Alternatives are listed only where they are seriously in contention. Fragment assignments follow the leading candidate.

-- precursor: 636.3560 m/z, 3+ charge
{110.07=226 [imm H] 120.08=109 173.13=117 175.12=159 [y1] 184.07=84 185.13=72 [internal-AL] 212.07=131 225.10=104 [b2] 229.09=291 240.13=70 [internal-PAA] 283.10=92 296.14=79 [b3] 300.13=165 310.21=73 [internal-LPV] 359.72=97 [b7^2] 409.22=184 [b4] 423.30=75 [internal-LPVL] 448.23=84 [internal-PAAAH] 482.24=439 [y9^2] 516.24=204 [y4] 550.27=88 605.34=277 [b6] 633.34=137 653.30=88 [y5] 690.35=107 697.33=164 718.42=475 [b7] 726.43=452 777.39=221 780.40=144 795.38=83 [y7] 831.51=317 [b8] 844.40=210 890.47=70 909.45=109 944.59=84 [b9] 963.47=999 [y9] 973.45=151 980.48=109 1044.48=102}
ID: HSALPVLLIPAAAHPEDR
Conf.: near certain, 99%
Could also be: -
Mods: none | Theoretical neutral mass: 1906.0425 Da | Error: +1.9 ppm | Cleavages seen: 11 of 17 | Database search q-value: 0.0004 | Source protein: Universal stress family protein (C7S16_5679, A0AAW9CQP1) | Position in protein: 136-153 | Measured neutral mass: 1906.046 Da

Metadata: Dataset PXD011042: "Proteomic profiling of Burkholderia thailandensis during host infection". The study's record names Homo sapiens and Burkholderia thailandensis. The study applies BONCAT labelling (azidonorleucine incorporated through an engineered methionyl-tRNA synthetase, then biotin click chemistry and streptavidin enrichment) to Burkholderia thailandensis. It profiles the bacterial proteome during infection of A549 human lung epithelial cells and compares it with bacterial monoculture in LB. Input lysates and enriched eluates were analysed, with three biological replicates per condition for the quantitative comparison. Conditions of this sample: extract: total lysate (input); fraction: gel band 10. For digestion, trypsin was used. MS used: Q Exactive.